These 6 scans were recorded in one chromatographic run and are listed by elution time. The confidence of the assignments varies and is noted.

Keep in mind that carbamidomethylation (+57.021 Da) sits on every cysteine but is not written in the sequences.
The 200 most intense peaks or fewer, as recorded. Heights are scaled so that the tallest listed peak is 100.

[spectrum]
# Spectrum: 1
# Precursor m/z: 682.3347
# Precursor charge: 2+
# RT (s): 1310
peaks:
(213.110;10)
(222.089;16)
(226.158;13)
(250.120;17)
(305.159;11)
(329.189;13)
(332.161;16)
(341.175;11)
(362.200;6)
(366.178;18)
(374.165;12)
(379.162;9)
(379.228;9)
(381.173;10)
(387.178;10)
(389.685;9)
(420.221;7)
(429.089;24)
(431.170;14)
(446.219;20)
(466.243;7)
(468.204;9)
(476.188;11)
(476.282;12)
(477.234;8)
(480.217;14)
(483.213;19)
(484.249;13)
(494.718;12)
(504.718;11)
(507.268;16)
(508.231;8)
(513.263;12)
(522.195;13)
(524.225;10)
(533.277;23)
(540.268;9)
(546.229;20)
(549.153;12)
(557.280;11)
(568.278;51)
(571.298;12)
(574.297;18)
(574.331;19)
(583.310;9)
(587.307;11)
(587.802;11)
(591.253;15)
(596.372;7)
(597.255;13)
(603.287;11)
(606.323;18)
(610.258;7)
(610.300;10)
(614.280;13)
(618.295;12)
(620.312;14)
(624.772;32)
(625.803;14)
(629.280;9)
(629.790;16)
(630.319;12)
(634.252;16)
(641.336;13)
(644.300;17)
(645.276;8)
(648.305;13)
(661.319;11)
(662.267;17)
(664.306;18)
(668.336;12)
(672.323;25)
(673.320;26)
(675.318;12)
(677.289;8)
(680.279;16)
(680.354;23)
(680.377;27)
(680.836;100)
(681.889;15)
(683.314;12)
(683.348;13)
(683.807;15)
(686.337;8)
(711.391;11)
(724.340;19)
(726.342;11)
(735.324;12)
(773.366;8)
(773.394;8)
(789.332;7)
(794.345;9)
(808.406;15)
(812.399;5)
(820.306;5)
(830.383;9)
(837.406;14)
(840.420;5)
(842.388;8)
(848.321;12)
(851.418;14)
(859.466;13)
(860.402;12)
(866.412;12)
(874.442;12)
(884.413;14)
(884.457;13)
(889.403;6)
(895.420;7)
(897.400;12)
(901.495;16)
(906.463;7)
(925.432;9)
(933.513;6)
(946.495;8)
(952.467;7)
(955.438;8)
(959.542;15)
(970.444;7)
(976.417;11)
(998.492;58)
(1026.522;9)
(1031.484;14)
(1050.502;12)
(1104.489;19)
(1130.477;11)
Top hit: LDHNGDHVSELK (45%)
Annotation:
ion	m/z
y4	476.282
y8	884.457
y9 +N	998.492
y10 2+ +H	568.278
y11 2+ +D	625.803
b3 +LDH	366.178
b4 +N	480.217
b7 +GDH	789.332
b10 +VSE	1104.489
b6-H2O	634.252
p-H2O 2+	673.320

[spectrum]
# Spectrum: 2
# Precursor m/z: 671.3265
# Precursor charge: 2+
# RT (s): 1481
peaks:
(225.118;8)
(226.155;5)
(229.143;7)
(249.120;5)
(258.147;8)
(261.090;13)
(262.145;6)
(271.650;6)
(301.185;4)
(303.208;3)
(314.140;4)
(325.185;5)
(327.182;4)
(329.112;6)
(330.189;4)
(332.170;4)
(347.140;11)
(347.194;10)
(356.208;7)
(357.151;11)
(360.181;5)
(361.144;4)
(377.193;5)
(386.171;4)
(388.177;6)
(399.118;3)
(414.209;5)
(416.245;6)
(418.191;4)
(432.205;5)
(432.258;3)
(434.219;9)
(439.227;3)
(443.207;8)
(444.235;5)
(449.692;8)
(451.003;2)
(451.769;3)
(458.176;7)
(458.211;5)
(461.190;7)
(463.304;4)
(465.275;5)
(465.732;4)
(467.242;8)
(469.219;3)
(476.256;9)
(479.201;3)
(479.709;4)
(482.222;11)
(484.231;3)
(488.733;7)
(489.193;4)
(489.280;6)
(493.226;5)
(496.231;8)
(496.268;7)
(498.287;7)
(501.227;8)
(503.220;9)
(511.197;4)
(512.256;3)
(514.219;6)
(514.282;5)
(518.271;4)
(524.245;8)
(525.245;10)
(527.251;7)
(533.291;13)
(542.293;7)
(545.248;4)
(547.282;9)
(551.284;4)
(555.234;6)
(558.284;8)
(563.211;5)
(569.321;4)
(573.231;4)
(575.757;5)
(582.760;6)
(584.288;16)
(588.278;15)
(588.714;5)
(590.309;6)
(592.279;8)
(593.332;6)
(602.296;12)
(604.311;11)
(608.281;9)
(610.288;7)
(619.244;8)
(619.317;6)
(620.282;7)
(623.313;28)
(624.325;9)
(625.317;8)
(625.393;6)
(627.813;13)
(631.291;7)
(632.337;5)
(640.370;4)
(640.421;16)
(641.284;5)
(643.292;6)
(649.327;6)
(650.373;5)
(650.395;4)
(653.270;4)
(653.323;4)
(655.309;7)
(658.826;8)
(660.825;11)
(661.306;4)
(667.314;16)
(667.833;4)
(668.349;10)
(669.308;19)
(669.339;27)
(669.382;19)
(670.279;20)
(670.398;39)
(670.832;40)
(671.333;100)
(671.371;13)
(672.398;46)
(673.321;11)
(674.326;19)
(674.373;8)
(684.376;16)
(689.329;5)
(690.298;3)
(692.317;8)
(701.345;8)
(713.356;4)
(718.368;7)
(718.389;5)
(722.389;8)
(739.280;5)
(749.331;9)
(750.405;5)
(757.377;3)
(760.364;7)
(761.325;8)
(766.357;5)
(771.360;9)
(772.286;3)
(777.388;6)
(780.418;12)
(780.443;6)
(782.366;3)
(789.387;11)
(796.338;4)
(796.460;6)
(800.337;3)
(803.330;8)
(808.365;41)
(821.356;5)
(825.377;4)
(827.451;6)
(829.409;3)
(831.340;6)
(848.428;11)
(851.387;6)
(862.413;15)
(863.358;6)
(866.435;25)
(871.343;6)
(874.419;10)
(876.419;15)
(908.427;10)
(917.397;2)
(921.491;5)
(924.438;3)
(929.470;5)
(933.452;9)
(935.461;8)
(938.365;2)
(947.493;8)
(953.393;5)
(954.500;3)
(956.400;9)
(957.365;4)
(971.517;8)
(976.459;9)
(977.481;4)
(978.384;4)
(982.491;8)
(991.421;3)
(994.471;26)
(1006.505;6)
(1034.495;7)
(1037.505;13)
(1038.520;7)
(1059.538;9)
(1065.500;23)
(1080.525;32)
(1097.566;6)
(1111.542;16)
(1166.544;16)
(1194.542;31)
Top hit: FYRPEDVSAEK isolated at M+1 (98%)
Annotation:
ion	m/z
y3 +AEK	347.194
y4 +S	434.219
y5 +V	533.291
y8 +PED	874.419
b3 +FYR	467.242
b6 +PED	808.365
b8 +VS	994.471
b9 +A	1065.500
b10 +E	1194.542
y2-H2O	258.147
y6-NH3	631.291
y10-H2O 2+	588.278
b8-H2O	976.459
b8-H2O 2+	488.733
b9-H2O 2+	524.245
a9	1037.505
p 2+	670.832
p 2+ isotope	671.333

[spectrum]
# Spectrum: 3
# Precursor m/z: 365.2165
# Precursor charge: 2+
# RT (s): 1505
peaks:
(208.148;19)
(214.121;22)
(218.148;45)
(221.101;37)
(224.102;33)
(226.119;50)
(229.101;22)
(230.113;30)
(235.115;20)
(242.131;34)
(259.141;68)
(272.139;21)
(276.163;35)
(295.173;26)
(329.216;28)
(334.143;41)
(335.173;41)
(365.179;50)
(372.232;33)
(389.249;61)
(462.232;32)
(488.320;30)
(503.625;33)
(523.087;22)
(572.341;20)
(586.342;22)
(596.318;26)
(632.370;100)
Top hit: PGSVITR (95%)
Annotation:
ion	m/z
y2 +TR	276.163
y3 +I	389.249
y4 +V	488.320
y6 +GS	632.370
y2-NH3	259.141
b3-H2O	224.102
a3	214.121

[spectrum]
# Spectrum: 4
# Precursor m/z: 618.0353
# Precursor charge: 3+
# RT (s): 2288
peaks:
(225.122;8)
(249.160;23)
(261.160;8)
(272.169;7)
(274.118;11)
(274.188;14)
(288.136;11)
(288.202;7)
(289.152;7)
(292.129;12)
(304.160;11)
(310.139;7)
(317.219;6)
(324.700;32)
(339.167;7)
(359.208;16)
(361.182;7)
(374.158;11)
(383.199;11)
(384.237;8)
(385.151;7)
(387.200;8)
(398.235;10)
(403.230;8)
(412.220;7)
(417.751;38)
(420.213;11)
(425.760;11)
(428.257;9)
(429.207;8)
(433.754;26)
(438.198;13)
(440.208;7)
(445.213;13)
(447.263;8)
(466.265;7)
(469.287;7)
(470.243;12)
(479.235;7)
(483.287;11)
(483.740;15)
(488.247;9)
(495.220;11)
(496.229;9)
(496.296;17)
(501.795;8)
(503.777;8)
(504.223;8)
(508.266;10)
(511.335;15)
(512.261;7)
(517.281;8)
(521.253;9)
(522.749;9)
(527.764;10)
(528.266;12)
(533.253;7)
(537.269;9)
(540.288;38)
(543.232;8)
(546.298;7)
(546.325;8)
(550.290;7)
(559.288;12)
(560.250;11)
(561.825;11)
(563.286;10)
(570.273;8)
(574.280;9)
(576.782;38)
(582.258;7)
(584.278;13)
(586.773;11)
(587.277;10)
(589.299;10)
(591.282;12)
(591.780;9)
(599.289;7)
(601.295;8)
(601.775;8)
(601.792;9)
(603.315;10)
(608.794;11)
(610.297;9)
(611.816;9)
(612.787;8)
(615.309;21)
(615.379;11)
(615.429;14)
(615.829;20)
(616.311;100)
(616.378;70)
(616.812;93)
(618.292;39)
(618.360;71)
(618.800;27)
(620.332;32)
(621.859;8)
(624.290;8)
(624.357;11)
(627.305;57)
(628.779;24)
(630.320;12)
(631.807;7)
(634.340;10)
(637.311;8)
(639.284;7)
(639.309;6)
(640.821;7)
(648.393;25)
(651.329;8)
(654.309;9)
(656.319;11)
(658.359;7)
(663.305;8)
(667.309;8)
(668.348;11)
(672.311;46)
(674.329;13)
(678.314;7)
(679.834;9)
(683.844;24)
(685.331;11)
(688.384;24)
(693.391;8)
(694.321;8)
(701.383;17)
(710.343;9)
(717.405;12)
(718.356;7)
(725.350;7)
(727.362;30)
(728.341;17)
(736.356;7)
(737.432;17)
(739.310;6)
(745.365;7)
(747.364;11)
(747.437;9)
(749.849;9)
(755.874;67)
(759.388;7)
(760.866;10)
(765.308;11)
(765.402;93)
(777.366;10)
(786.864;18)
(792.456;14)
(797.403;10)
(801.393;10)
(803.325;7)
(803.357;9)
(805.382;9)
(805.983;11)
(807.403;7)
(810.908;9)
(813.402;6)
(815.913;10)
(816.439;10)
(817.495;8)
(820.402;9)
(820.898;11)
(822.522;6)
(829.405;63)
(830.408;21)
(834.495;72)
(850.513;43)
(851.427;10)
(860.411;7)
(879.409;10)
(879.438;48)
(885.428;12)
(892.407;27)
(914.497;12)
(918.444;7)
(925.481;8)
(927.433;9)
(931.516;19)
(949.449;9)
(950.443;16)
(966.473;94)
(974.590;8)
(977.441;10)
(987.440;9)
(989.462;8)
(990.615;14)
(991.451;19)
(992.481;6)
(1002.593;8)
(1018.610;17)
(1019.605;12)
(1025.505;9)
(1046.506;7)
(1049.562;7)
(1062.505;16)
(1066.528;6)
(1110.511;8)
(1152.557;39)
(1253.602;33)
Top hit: IQLRPLEPAPIQHLAR (85%)
Annotation:
ion	m/z
y4	496.296
y5 +Q	624.357
y7 +PI	834.495
y7 2+	417.751
y9 +PA	1002.593
y9 2+	501.795
y14 2+	805.983
b4	511.335
b7 +PLE	850.513
b7 2+	425.760
b9 +PA	1018.610
b13 2+	747.437
b2-NH3	225.122
a7	822.522
a9	990.615
b9 isotope	1019.605

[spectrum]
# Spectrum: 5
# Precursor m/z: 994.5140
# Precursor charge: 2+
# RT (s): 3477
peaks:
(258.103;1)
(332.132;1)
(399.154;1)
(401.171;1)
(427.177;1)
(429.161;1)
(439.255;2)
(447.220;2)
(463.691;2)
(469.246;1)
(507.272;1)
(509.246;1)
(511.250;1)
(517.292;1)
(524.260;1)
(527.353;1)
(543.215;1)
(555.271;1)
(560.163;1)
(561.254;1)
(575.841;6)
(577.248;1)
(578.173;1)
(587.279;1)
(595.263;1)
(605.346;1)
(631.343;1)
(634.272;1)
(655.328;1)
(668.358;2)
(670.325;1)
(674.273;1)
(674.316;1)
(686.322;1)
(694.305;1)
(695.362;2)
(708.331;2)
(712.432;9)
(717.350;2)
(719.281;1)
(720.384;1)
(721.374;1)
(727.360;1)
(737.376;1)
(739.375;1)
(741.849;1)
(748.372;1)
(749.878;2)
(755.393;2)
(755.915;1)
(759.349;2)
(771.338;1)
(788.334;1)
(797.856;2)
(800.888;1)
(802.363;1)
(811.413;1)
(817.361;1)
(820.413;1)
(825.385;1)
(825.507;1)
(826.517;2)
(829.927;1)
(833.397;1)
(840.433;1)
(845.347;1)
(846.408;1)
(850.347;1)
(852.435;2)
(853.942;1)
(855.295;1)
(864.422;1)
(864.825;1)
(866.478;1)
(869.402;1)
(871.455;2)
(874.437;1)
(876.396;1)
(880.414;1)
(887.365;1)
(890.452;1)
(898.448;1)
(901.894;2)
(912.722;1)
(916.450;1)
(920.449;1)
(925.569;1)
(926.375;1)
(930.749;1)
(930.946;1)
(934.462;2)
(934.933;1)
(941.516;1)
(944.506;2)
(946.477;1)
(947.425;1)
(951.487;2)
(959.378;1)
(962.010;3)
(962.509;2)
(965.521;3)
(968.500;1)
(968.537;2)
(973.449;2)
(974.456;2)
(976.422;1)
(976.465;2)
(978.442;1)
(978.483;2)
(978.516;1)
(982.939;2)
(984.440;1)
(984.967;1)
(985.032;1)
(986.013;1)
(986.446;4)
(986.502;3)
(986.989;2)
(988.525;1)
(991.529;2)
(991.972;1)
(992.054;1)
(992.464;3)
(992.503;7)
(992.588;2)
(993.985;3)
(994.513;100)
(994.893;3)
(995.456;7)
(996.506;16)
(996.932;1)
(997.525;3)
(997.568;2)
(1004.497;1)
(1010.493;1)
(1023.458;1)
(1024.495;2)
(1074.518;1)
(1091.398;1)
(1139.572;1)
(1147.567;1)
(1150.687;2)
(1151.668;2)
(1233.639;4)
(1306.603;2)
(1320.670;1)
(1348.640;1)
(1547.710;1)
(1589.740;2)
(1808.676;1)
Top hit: VPSPSSLSPLPAFSM[Oxidation]VKPM (75%)
Annotation:
ion	m/z
y6	708.331
y11	1233.639
y12 +S	1320.670
b6	555.271
b7 +L	668.358
b8 +S	755.393
b9 +P	852.435
b10 +L	965.521
b17 2+	871.455
b8-H2O	737.376
p-CH4SO 2+	962.509
p-NH3 2+	986.013

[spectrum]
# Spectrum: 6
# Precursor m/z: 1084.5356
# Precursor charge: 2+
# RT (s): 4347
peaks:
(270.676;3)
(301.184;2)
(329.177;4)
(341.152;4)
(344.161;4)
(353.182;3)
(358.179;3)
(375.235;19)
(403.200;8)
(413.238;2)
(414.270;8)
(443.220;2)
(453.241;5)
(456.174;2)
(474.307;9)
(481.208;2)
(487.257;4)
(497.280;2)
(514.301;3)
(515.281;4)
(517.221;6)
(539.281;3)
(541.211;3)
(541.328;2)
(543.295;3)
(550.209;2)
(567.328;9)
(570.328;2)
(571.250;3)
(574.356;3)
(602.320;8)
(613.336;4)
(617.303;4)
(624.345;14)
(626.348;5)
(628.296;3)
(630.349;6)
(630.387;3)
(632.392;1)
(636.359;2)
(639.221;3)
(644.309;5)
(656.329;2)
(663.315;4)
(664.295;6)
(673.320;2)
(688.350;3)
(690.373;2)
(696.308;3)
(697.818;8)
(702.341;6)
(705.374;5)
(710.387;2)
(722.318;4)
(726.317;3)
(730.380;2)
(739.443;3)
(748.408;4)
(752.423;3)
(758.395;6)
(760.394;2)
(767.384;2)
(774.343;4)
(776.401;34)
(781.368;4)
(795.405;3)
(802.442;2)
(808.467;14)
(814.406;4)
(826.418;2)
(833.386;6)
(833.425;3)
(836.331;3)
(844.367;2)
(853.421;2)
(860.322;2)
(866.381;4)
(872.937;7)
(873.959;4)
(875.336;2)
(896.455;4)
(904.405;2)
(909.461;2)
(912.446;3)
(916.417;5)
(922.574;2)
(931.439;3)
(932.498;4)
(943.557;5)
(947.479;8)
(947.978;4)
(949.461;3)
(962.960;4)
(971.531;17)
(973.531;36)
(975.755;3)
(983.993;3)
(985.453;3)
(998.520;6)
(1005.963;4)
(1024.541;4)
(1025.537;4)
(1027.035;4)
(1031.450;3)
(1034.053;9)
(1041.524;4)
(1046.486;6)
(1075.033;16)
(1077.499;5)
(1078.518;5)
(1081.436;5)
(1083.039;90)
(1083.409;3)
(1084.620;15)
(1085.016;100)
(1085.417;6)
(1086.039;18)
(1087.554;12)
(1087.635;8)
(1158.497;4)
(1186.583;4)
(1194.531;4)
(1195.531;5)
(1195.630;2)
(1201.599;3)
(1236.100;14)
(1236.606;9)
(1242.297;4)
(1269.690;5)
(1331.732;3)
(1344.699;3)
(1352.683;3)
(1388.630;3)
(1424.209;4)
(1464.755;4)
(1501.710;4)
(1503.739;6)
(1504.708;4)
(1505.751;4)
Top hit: CIWGFGDGSTIPVFDTPIGK isolated at M+1 (45%)
Annotation:
ion	m/z
y4	414.270
y6 +DT	630.349
y9 +PVF	973.531
y13	1331.732
y15 +GD	1503.739
y18 2+ +WGF	947.479
b4	517.221
b5 +F	664.295
b7 +GD	836.331
b10 +GST	1081.436
b11 +I	1194.531
y7-NH3	760.394
b8-H2O	875.336
p-H2O 2+	1075.033
y18 2+ isotope	947.978
b11 isotope	1195.531

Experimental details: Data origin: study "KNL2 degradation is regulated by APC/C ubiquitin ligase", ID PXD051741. Sampled organism(s): Arabidopsis thaliana. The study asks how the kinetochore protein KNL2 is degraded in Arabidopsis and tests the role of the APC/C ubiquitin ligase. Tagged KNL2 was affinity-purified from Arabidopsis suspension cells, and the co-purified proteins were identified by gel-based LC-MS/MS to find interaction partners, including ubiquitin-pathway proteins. Sample details: extract: IgG bead affinity purification, in-gel tryptic digest. Proteins were cut into peptides with trypsin. MS instrument: maXis.